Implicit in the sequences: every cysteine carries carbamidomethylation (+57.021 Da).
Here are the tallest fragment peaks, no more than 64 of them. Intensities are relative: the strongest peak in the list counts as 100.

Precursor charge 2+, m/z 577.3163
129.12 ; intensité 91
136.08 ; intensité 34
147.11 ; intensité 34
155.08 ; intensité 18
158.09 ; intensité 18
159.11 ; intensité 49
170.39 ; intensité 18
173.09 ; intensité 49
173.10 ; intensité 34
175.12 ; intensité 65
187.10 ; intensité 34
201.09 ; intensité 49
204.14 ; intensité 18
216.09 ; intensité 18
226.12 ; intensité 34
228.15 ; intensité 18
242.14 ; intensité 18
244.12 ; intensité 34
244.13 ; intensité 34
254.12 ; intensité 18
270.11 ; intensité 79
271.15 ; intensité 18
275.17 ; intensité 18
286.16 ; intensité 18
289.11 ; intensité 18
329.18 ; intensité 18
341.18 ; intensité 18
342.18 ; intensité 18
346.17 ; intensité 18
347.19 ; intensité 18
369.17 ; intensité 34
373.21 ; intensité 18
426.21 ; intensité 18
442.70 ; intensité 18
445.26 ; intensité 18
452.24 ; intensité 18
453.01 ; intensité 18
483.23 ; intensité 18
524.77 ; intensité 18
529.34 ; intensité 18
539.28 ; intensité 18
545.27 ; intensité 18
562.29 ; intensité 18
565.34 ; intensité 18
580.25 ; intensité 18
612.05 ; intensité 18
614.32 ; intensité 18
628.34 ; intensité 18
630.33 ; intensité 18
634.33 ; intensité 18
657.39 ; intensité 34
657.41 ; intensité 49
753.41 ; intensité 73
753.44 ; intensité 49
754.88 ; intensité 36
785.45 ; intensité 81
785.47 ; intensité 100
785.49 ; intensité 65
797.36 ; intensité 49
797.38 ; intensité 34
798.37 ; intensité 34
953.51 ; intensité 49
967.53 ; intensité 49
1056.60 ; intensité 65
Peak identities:
mz,ion
175.12,y1 +R
529.34,y5
657.41,y6 +Q
785.47,y8 +GA
1056.60,y11 +GDV
155.08,b2 +PG
270.11,b3 +D
369.17,b4 +V
426.21,b5 +G
158.09,y1-NH3
341.18,a4
129.12,imm(R)
Best candidate: PGDVGAQAVAIR
Reliability: 0.90
Mods: none
Chemical formula: C49H84N16O16
Calculated monoisotopic mass: 1152.6251 Da
Intensity explained: 28%
Measured neutral mass: 1152.618 Da
Order not fixed by the main ion series: A8-I11

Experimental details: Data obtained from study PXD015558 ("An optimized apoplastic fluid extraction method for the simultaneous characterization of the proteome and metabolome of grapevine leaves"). Derived from Vitis vinifera. The sample: material: leaf apoplastic fluid; extract: apoplastic proteins, methanol/ammonium acetate precipitated, in-gel trypsin digest. Proteolysis: trypsin. Run on TripleTOF 6600.